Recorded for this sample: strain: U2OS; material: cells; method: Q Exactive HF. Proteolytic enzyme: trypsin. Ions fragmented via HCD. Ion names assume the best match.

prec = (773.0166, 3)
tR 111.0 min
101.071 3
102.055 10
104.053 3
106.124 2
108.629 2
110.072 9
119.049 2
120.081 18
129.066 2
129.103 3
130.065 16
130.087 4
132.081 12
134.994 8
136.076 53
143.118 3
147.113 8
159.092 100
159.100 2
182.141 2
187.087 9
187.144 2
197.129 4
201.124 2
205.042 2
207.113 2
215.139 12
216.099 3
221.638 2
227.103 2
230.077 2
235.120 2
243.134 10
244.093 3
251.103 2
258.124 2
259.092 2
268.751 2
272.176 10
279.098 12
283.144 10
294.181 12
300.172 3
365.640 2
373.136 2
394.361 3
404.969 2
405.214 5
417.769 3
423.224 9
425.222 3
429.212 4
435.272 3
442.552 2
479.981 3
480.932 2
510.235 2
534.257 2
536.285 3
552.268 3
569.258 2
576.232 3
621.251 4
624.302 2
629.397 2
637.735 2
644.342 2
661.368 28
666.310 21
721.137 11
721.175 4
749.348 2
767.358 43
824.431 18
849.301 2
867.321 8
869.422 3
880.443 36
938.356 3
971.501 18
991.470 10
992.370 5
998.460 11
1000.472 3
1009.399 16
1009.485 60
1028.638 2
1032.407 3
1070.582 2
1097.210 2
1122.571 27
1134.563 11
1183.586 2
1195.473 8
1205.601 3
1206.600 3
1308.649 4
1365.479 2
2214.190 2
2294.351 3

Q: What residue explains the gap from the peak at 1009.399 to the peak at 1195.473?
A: The match is tryptophan (W): gap 186.074, residue mass 186.079.

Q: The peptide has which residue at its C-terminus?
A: K (lysine).

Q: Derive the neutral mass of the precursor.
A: 2316.028 Da = 3 × (m/z − 1.00728).

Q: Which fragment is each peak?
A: [(147.113, "y(1)"), (294.181, "y(2)"), (423.224, "y(3)"), (552.268, "y(4)"), (666.310, "y(5)"), (767.358, "y(6)"), (880.443, "y(7)"), (1009.485, "y(8)"), (1122.571, "y(9)"), (1308.649, "y(10)"), (279.098, "b(2)"), (621.251, "b(5)"), (867.321, "b(7)"), (938.356, "b(8)"), (1009.399, "b(9)"), (1195.473, "b(10)"), (129.103, "y(1)-H2O"), (130.087, "y(1)-NH3"), (405.214, "y(3)-H2O"), (534.257, "y(4)-H2O"), (749.348, "y(6)-H2O"), (991.470, "y(8)-H2O"), (992.370, "b(9)-NH3"), (251.103, "a(2)"), (187.144, "int(LT-CO)"), (197.129, "int(LT-H2O)"), (215.139, "int(LT)"), (216.099, "int(TN)"), (230.077, "int(ND)"), (243.134, "int(LE)"), (244.093, "int(NE)"), (258.124, "int(AW)"), (259.092, "int(EE)"), (272.176, "int(WL-CO)"), (300.172, "int(WL)"), (373.136, "int(NEE)"), (429.212, "int(WLE)"), (102.055, "imm. E"), (104.053, "imm. M"), (120.081, "imm. F"), (136.076, "imm. Y"), (159.092, "imm. W")]

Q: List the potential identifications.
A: YDLNDMDAAWLELTNEEFK (confident)